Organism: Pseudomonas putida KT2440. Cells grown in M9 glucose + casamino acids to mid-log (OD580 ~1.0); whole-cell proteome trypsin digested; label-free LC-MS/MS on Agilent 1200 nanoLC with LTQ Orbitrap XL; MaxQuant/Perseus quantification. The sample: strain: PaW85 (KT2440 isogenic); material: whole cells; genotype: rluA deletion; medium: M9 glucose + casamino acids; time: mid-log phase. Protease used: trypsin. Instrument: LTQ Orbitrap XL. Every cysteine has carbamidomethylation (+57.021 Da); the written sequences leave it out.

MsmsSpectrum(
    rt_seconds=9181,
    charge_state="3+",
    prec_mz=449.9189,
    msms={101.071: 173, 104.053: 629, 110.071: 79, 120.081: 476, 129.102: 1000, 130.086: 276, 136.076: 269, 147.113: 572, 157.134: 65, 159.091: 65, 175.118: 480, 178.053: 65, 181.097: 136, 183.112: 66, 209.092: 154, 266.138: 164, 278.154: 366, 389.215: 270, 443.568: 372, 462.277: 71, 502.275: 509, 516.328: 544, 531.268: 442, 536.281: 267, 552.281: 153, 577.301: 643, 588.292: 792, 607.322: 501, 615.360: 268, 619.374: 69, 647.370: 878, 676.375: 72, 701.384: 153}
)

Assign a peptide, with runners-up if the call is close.
1) RLFVMLGPQMR 99%

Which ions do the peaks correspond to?
647.37 (b5+) | 588.29 (y5+) | 104.05 (Imm-M) | 516.33 (b4+) | 175.12 (y1+) | 120.08 (Imm-F) | 531.27 (y4+) | 101.07 (Imm-Q) | 266.14 (y4++) | 701.38 (y6+) | 619.37 (a5+)
Probable co-eluting peptide: TRPFLQAFVDR [z=3] - 389.22 (y3+) | 502.28 (b4+) | 536.28 (y4+) | 607.32 (y5+) | 615.36 (b5+)